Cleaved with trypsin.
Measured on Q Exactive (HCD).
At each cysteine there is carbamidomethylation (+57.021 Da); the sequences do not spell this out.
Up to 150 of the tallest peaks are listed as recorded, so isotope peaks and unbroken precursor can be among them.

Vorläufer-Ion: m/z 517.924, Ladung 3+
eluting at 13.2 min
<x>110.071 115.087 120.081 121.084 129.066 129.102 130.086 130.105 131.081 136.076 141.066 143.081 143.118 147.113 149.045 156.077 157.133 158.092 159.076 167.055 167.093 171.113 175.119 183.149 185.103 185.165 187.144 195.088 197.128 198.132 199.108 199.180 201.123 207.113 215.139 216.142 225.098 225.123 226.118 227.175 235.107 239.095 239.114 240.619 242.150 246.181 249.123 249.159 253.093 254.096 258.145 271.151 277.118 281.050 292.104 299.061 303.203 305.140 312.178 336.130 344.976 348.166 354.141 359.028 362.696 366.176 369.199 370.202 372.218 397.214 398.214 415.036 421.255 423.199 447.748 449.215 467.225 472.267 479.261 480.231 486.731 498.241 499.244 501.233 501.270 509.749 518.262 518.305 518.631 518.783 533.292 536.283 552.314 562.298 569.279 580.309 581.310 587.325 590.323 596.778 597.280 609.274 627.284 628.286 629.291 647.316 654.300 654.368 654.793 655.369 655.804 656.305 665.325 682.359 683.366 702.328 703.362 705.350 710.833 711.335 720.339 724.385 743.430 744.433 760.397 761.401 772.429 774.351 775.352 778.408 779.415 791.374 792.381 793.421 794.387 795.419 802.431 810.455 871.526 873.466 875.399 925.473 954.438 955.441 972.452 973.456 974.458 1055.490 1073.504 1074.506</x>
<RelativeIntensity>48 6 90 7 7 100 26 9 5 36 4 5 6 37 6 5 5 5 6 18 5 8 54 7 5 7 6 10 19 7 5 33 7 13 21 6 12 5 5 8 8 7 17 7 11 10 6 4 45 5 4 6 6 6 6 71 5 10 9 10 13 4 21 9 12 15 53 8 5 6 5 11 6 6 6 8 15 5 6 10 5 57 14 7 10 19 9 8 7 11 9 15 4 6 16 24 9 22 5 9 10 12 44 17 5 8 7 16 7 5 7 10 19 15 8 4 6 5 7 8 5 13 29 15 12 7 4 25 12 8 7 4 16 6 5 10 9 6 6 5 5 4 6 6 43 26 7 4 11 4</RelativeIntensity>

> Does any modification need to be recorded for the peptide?
None to report.

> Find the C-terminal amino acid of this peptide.
Arginine, symbol R.

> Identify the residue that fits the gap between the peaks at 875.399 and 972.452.
The gap equals 97.053 and corresponds to proline (P), which has a residue mass of 97.053.

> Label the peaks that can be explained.
y(1): 175.119
y(2): 312.178
y(3): 369.199
y(3)++: 185.103
y(4): 498.241
y(5): 627.284
y(6): 774.351
y(7): 875.399
y(8): 972.452
y(8)++: 486.731
y(9): 1073.504
b(2): 227.175
b(4): 479.261
b(5): 580.309
b(7): 778.408
b(8): 925.473
y(1)-NH3: 158.092
y(4)-H2O: 480.231
y(4)-H2O++: 240.619
y(5)-H2O: 609.274
y(5)-H2O++: 305.140
y(8)-H2O: 954.438
y(9)-H2O: 1055.490
y(10)-H2O++: 596.778
y(12)-H2O++: 710.833
b(5)-H2O: 562.298
b(7)-H2O: 760.397
a(2): 199.180
a(5): 552.314
internal DHT-H2O: 336.130
internal DHT: 354.141
internal LDH: 366.176
internal LDHT: 467.225
H immonium: 110.071
F immonium: 120.081
F immonium isotope: 121.084
y(3) isotope: 370.202
y(4) isotope: 499.244
b(5) isotope: 581.310
y(10)-H2O++ isotope: 597.280
y(5) isotope: 628.286
y(5) 2nd isotope: 629.291
y(12)-H2O++ isotope: 711.335
b(7)-H2O isotope: 761.401
y(6) isotope: 775.352
b(7) isotope: 779.415
y(8)-H2O isotope: 955.441
y(8) isotope: 973.456
y(8) 2nd isotope: 974.458
y(9) isotope: 1074.506

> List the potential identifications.
1. ILDHTPTFEEGHR (confident, 99%)

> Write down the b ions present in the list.
b2, b4, b5, b7 and b8.

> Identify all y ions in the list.
y1, y2, y3, y4, y5, y6, y7, y8 and y9.